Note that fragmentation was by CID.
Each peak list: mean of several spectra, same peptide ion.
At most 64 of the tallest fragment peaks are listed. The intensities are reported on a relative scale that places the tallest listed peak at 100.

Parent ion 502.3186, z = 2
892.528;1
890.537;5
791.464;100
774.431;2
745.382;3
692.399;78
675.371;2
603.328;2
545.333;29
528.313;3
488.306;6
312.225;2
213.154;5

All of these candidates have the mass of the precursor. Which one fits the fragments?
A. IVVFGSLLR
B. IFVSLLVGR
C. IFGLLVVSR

A

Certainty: very high, 99%
Fragment assignments: {"y7": 791.46, "y6": 692.40, "y5": 545.33, "y4": 488.31, "b2": 213.15, "y8": 890.54, "y5-NH3": 528.31, "b3": 312.23, "b6": 603.33, "y6-NH3": 675.37, "y7-NH3": 774.43}